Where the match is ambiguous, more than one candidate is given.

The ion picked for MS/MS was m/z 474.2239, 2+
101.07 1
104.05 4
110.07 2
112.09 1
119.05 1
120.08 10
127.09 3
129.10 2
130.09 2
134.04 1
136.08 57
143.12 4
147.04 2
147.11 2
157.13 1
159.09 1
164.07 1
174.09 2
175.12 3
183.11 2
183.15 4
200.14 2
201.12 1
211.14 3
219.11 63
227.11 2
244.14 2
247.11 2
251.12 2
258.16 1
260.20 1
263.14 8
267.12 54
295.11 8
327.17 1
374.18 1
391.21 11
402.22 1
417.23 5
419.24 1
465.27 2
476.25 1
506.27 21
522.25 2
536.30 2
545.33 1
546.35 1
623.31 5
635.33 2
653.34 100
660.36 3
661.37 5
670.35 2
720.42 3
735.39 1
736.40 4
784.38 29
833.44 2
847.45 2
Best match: YMFSRPF
ID confidence: confident
Lower-ranked matches: nothing close
Modified residues: none
Precursor mass error: -4.1 ppm
Specificity: one end was not made by the enzyme
Order not fixed by the main ion series: P6-F7
Marked peaks:
653.34,y_5
136.08,Imm-Y
267.12,a_2
784.38,y_6
506.27,y_4
391.21,int FSR
120.08,Imm-F
263.14,y_2
295.11,b_2
104.05,Imm-M
522.25,int MFSR
635.33,y_5-18
244.14,int SR
402.22,y_3-17
419.24,y_3
112.09,Imm-R-17
327.17,y_5(2+)

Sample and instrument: Material from Cricetulus griseus was analysed. The sample: strain: CHO-K1 (monoclonal antibody producing); material: cells; medium: SFM-II; treatment: 37 °C (no shift). The enzyme used for digestion was trypsin. Acquisition: HCD on Orbitrap Eclipse.